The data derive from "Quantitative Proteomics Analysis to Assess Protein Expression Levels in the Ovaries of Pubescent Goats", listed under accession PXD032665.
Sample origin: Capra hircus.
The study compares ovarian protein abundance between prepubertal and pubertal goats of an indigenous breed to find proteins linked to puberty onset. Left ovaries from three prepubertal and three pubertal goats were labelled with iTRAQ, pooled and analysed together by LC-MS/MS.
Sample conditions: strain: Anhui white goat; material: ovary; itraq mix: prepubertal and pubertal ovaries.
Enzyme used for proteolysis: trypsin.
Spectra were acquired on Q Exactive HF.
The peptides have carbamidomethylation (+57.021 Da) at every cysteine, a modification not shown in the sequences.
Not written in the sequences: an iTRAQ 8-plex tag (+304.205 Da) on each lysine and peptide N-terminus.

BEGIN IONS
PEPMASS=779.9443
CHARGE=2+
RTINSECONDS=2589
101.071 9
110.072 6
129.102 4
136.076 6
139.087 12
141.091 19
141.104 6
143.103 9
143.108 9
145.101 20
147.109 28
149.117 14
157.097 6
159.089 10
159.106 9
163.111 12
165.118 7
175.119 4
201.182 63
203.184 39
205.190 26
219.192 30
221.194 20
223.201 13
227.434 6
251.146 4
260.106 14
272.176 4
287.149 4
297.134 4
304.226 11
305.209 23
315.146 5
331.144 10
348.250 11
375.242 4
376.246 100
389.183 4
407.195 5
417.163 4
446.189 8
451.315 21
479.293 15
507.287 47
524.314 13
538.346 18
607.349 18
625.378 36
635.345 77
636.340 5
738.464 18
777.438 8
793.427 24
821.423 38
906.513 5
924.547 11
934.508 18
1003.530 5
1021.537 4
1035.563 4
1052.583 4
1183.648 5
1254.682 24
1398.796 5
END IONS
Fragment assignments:
| m/z | ion |
|---|---|
| 101.07 | Q immonium |
| 159.09 | W immonium |
| 260.11 | int(MQ) |
| 305.21 | cleaved tag |
| 348.25 | a1+ |
| 376.25 | b1+ |
| 451.32 | y1+ |
| 479.29 | a2+ |
| 507.29 | b2+ |
| 538.35 | y2+ |
| 607.35 | a3+ |
| 625.38 | y3+ |
| 635.35 | b3+ |
| 738.46 | y4+ |
| 793.43 | a4+ |
| 821.42 | b4+ |
| 906.51 | a5+ |
| 924.55 | y5+ |
| 934.51 | b5+ |
| 1003.53 | b6-H2O+ |
| 1021.54 | b6+ |
| 1035.56 | y6-NH3+ |
| 1183.65 | y7+ |
Proposed peptide: AMQWISSK
ID confidence: firm
Lower-ranked matches: none close
Modifications: only the fixed ones | Formula: C56[13C]14H115N17[15N]2O18S | Precursor mass error: -3.7 ppm | Bonds covered: 7 of 7 | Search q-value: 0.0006 | Residues the ladder does not order: none